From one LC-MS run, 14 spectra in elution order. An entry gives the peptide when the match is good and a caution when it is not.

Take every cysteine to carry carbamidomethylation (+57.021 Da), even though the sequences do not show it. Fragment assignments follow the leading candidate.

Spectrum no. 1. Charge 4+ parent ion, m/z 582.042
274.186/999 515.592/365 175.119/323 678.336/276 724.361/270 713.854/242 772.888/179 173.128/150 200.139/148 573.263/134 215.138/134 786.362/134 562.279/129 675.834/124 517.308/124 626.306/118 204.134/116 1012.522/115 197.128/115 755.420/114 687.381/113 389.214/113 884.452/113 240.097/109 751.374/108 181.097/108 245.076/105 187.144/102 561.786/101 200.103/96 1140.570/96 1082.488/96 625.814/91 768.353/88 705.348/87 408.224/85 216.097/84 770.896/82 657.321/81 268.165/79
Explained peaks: 175.119: y1+ +R | 274.186: y2+ +V | 389.214: y3+ +D | 517.308: y4+ +K | 755.420: y6+ +TH | 884.452: y7+ +E | 1012.522: y8+ +Q | 1140.570: y9+ +Q | 678.336: y11++ +SQ | 713.854: y12++ +A | 215.138: b2+ +LT | 657.321: b6+ | 786.362: b7+ +E | 561.786: y9-H2O++ | 562.279: y9-NH3++ | 625.814: y10-H2O++ | 626.306: y10-NH3++ | 705.348: y12-NH3++ | 197.128: b2-H2O+ | 268.165: b3-H2O+ | 768.353: b7-H2O+ | 187.144: a2+ | 200.103: int. AQ | 216.097: int. SQ | 245.076: int. DE
Sequence: LTAQQDELASQQQETHKDVR (0.99)
Calculated mass: 2324.1357 Da; Matched intensity: 65%; Species: Phaeodactylum tricornutum

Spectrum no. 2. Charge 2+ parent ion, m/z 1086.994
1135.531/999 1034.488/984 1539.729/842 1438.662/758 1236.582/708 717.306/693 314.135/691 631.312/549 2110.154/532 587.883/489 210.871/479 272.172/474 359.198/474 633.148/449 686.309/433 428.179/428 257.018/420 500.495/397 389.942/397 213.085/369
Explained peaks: 272.172: y2+ +PR | 359.198: y3+ +S | 631.312: y6+ +TGN | 1034.488: y10+ | 1135.531: y11+ +T | 1236.582: y12+ +T | 1438.662: y14+ +TT | 1539.729: y15+ +T | 213.085: b2-H2O+ | 314.135: b3-H2O+ | 428.179: b4-H2O+ | 717.306: b7-H2O+
Sequence: [+42.0106]-TSTNSTTTTTTNSTTTGNSPR (0.90)
Calculated mass: 2171.9778 Da; Matched intensity: 69%; Species: Phaeodactylum tricornutum

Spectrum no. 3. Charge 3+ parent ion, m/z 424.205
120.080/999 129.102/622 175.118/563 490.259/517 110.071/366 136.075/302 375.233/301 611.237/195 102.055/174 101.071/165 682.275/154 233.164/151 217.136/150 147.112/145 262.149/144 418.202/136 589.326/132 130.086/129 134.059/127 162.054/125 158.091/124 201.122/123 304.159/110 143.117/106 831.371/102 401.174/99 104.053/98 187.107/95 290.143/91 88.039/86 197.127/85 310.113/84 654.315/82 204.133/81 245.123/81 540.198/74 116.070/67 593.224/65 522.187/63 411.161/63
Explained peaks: 175.118: y1+ +R | 262.149: y2+ +S | 375.233: y3+ +L | 490.259: y4+ +D | 589.326: y5+ +V | 310.113: b3+ +DGH | 411.161: b4+ +T | 540.198: b5+ +E | 611.237: b6+ +A | 682.275: b7+ +A | 158.091: y1-NH3+ | 245.123: y2-NH3+ | 522.187: b5-H2O+ | 593.224: b6-H2O+ | 88.039: a1+ | 418.202: precursor-H2O+++ | 201.122: int. LS | 102.055: imm. E | 110.071: imm. H
Sequence: DGHTEAAVDLSR (0.99)
Calculated mass: 1269.5949 Da; Matched intensity: 47%; Species: Phaeodactylum tricornutum

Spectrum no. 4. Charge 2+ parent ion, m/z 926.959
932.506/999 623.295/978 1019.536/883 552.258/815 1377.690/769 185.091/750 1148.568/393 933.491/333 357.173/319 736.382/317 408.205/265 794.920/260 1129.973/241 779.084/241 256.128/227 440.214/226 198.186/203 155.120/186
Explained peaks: 408.205: y4+ | 552.258: y6+ +GS | 623.295: y7+ +A | 736.382: y8+ +I | 932.506: y10+ +PV | 1019.536: y11+ +S | 1148.568: y12+ +E | 1377.690: y14+ +TQ | 256.128: b3-H2O+ | 357.173: b4-H2O+ | 185.091: int. SP
Sequence: ATTTTTQESPVIAGSSSSK (0.90)
Calculated mass: 1851.9062 Da; Matched intensity: 80%; Species: Phaeodactylum tricornutum

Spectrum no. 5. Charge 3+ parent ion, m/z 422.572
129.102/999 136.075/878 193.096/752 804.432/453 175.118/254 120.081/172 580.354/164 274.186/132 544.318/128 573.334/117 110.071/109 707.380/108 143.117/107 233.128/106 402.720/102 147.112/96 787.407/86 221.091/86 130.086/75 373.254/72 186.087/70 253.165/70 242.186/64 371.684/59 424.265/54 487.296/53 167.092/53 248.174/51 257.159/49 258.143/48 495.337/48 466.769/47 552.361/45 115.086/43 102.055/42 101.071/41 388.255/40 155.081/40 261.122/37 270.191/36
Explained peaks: 175.118: y1+ +R | 274.186: y2+ +V | 373.254: y3+ +V | 487.296: y4+ +N | 544.318: y5+ +G | 707.380: y6+ +Y | 804.432: y7+ +P | 402.720: y7++ | 466.769: y8++ +K | 221.091: b2+ +GY | 257.159: y2-NH3+ | 787.407: y7-NH3+ | 193.096: a2+ | 233.128: int. PY-CO | 242.186: int. LK | 261.122: int. PY | 136.075: imm. Y
Sequence: GYLKPYGNVVR (0.99)
Calculated mass: 1264.6928 Da; Matched intensity: 57%; Species: Phaeodactylum tricornutum

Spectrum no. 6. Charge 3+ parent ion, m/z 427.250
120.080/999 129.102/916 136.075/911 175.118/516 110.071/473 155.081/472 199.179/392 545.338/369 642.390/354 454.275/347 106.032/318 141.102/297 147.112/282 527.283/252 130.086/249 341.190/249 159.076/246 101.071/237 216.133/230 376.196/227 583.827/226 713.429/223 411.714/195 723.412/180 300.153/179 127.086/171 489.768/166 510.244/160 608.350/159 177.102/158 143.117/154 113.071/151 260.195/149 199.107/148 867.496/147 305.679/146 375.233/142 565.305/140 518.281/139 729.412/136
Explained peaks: 147.112: y1+ +K | 260.195: y2+ +L | 729.412: y7+ | 341.190: b3+ +RPS | 454.275: b4+ +I | 608.350: b6+ +PG | 129.102: y1-H2O+ | 130.086: y1-NH3+
Sequence: RPSIPGPSVELK (0.90)
Calculated mass: 1278.7296 Da; Matched intensity: 21%; Species: Phaeodactylum tricornutum

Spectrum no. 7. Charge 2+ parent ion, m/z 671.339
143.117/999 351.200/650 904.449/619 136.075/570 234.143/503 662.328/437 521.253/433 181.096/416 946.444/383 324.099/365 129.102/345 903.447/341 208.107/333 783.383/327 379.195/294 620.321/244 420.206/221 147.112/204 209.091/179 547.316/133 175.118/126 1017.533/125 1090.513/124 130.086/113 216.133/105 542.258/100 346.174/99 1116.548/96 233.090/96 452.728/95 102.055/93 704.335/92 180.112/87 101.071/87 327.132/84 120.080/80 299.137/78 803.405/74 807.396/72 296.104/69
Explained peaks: 147.112: y1+ +K | 234.143: y2+ +S | 420.206: y4+ +GE | 521.253: y5+ +T | 620.321: y6+ +V | 783.383: y7+ +Y | 946.444: y8+ +Y | 1116.548: y10+ +GI | 129.102: y1-H2O+ | 130.086: y1-NH3+ | 216.133: y2-H2O+ | 208.107: b2-H2O+ | 209.091: b2-NH3+ | 379.195: b4-NH3+ | 542.258: b5-NH3+ | 704.335: b6-H2O+ | 803.405: b7-H2O+ | 904.449: b8-H2O+ | 1090.513: b10-H2O+ | 101.071: a1+ | 662.328: precursor-H2O++ | 299.137: int. YY-CO | 327.132: int. YY | 102.055: imm. E | 136.075: imm. Y
Sequence: QPGIYYVTGESK (0.99)
Calculated mass: 1340.6612 Da; Matched intensity: 62%; Species: Phaeodactylum tricornutum

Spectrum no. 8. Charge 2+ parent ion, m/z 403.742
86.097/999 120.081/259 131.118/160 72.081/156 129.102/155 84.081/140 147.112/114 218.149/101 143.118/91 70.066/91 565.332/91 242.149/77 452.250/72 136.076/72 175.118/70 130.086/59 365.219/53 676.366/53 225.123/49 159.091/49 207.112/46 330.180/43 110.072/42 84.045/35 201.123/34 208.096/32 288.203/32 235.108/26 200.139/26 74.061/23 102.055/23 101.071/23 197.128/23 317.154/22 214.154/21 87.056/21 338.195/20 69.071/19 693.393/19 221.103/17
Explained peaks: 147.112: y1+ +K | 218.149: y2+ +A | 365.219: y3+ +F | 452.250: y4+ +S | 565.332: y5+ +L | 693.393: y6+ +Q | 242.149: b2+ +LQ | 129.102: y1-H2O+ | 130.086: y1-NH3+ | 200.139: y2-H2O+ | 201.123: y2-NH3+ | 676.366: y6-NH3+ | 338.195: y6-H2O++ | 225.123: b2-NH3+ | 214.154: a2+ | 207.112: int. SF-CO | 235.108: int. SF | 84.045: imm. Q-NH3 | 84.081: imm. K-NH3 | 86.097: imm. L/I | 101.071: imm. Q | 120.081: imm. F
Sequence: LQLSFAK (0.99)
Calculated mass: 805.4698 Da; Matched intensity: 71%; Species: Phaeodactylum tricornutum

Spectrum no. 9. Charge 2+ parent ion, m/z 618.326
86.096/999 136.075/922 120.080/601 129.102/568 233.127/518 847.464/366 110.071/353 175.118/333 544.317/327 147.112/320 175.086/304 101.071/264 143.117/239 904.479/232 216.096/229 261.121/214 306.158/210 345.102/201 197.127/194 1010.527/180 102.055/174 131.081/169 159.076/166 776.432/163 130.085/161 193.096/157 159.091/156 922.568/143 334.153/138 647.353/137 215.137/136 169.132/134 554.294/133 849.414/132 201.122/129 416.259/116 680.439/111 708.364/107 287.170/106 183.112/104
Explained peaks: 147.112: y1+ +K | 776.432: y7+ | 847.464: y8+ +A | 1010.527: y9+ +Y | 554.294: y10++ +P | 129.102: y1-H2O+ | 130.085: y1-NH3+ | 101.071: a2+ | 86.096: imm. L/I | 136.075: imm. Y
Sequence: GAPYATICAAIK (0.90)
Calculated mass: 1234.6380 Da; Matched intensity: 39%

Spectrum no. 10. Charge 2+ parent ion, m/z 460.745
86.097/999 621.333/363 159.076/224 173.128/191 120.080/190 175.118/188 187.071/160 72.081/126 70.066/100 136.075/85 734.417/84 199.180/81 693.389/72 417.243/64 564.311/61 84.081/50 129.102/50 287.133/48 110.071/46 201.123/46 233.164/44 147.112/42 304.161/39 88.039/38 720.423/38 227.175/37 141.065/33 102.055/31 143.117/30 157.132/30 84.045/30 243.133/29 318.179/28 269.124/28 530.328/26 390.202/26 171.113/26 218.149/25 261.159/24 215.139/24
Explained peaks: 175.118: y1+ +R | 304.161: y2+ +E | 417.243: y3+ +I | 564.311: y4+ +F | 621.333: y5+ +G | 734.417: y6+ +L | 187.071: b2+ +DA | 287.133: y2-NH3+ | 88.039: a1+ | 159.076: a2+ | 143.117: int. LG-CO | 171.113: int. LG | 215.139: int. IE-CO | 233.164: int. FI-CO | 243.133: int. IE | 261.159: int. FI | 318.179: int. LGF | 390.202: int. FIE | 84.045: imm. E-H2O | 86.097: imm. L/I | 102.055: imm. E | 120.080: imm. F
Sequence: DALGFIER (0.99)
Calculated mass: 919.4763 Da; Matched intensity: 71%; Species: Phaeodactylum tricornutum

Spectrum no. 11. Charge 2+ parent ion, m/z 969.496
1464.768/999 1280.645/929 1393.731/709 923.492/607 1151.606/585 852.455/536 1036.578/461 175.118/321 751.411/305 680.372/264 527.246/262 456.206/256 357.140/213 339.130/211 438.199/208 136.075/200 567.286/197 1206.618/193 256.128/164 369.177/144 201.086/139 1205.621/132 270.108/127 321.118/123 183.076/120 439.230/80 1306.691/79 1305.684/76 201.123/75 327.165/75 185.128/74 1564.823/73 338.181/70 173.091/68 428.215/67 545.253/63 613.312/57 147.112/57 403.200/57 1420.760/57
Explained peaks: 175.118: y1+ +R | 338.181: y2+ +Y | 439.230: y3+ +T | 567.286: y4+ +Q | 680.372: y5+ +L | 751.411: y6+ +A | 852.455: y7+ +T | 923.492: y8+ +A | 1036.578: y9+ +L | 1151.606: y10+ +D | 1280.645: y11+ +E | 1393.731: y12+ +L | 1464.768: y13+ +A | 201.086: b2+ +EA | 545.253: b6+ | 183.076: b2-H2O+ | 270.108: b3-H2O+ | 357.140: b4-H2O+ | 456.206: b5-H2O+ | 527.246: b6-H2O+ | 173.091: a2+ | 185.128: int. AL | 136.075: imm. Y
Sequence: EASSVALEDLATALQTYR (0.99)
Calculated mass: 1936.9742 Da; Matched intensity: 80%; Species: Phaeodactylum tricornutum

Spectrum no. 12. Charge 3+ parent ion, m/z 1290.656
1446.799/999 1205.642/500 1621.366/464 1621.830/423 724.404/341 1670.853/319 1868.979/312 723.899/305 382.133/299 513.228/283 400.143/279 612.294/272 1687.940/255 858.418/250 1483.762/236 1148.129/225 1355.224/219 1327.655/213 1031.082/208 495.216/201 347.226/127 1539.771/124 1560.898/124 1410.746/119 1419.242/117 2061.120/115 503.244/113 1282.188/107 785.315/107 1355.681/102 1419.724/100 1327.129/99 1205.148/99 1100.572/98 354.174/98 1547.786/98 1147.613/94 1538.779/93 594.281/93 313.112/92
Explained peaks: 347.226: y3+ +TVK | 1446.799: y13+ | 723.899: y13++ | 1687.940: y15+ +QL | 1147.613: y21++ | 1205.148: y22++ +D | 1538.779: y28-NH3++ | 313.112: b4-H2O+ | 400.143: b5-H2O+ | 513.228: b6-H2O+ | 612.294: b7-H2O+ | 724.404: y13++ iso1
Sequence: SEGGSIVFQEQEGIDYAATTVQLPGGERVPFLFTVK (0.60)

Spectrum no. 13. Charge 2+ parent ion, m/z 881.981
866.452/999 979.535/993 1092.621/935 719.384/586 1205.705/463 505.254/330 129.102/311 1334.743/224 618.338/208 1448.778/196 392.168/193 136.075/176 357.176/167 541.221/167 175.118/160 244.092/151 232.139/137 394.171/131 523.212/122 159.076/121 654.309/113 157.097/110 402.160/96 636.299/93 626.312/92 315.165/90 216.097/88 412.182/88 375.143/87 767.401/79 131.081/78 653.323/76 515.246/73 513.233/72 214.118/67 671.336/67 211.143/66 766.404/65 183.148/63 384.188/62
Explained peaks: 175.118: y1+ +R | 232.139: y2+ +G | 392.168: y3+ +C | 505.254: y4+ +L | 618.338: y5+ +I | 719.384: y6+ +T | 866.452: y7+ +F | 979.535: y8+ +L | 1092.621: y9+ +L | 1205.705: y10+ +L | 1334.743: y11+ +E | 1448.778: y12+ +N | 157.097: b2+ +GV | 214.118: b3+ +G | 315.165: b4+ +T | 671.336: b7+ +NEL | 375.143: y3-NH3+ | 412.182: b5-NH3+ | 541.221: b6-NH3+ | 653.323: b7-H2O+ | 654.309: b7-NH3+ | 766.404: b8-H2O+ | 129.102: a2+ | 131.081: int. GT-CO | 159.076: int. GT | 216.097: int. TN | 244.092: int. NE | 357.176: int. NEL | 402.160: int. GTNE
Sequence: GVGTNELLLFTILCGR (0.99)
Calculated mass: 1761.9447 Da; Matched intensity: 88%; Species: Phaeodactylum tricornutum

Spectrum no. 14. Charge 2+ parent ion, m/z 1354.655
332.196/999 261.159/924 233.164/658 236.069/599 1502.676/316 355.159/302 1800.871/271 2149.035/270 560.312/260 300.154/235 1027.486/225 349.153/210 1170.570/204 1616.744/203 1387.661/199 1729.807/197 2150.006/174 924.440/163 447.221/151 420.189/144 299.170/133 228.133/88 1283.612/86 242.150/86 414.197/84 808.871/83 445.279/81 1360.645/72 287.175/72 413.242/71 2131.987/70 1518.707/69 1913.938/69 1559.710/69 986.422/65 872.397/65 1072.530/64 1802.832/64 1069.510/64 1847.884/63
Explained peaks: 236.069: y2+ +GC | 349.153: y3+ +I | 420.189: y4+ +A | 1518.707: y15+ | 261.159: b2+ +FL | 332.196: b3+ +A | 445.279: b4+ +L | 560.312: b5+ +D | 1847.884: b17+ | 924.440: b17++ | 2131.987: y21-NH3+ | 233.164: a2+ | 228.133: int. GGI | 242.150: int. GIA | 299.170: int. GGIA | 300.154: int. ALD | 355.159: int. DPAA
Sequence: FLALDPAADYITGHTFNVDGGIAIGC (0.90)
Calculated mass: 2707.2952 Da; Matched intensity: 62%; Species: Phaeodactylum tricornutum

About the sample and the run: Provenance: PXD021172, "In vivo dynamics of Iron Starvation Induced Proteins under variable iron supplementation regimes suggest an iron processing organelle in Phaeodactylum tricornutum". Species sampled: Phaeodactylum tricornutum. Recorded for this sample: material: cells. The proteins underwent trypsin digestion. The instrument used was Q Exactive Plus.